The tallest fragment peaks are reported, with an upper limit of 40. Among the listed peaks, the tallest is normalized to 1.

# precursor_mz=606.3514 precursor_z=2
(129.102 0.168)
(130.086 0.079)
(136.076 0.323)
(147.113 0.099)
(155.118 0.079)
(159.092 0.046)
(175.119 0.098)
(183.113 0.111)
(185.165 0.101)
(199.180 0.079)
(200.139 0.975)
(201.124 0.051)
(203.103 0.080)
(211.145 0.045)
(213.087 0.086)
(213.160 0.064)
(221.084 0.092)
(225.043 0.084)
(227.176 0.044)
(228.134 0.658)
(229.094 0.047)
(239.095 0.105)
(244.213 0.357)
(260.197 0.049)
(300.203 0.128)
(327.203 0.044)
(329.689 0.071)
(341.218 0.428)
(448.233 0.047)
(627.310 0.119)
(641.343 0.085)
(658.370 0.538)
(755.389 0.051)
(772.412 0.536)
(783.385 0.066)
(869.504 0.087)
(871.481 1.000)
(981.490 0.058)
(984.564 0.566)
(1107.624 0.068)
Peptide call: NLIVNPLLC(+57.02)R
Assignment confidence: high, 99%
PTMs: carbamidomethylation on C9 | Monoisotopic mass: 1210.6856 Da | Precursor error: +2.2 ppm | Intensity explained: 70% | Neutral mass: 1210.688 Da | Residues the ladder does not order: N1-L2, P6-L7, L8-C9
Matched peaks: 871.481 y7+, 200.139 a2+, 228.134 b2+, 984.564 y8+, 658.370 y5+, 772.412 y6+, 341.218 b3+, 185.165 internal-IV-CO, 175.119 y1+, 641.343 y5-NH3+, 199.180 internal-LI-CO, 329.689 y5++, 213.160 internal-IV, 755.389 y6-NH3+, 448.233 y3+, 211.145 internal-PL, 227.176 internal-LI, 327.203 internal-IVN

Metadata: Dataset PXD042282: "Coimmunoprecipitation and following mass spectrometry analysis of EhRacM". This one is from Entamoeba histolytica HM-1:IMSS. Sample details: strain: HM-1:IMSS; material: trophozoites; genotype: HA-EhRacM overexpression; treatment: DSP crosslinking; medium: BIS medium; extract: anti-HA co-immunoprecipitation eluate. The peptides result from digestion with trypsin. Data were collected on Orbitrap Fusion Lumos.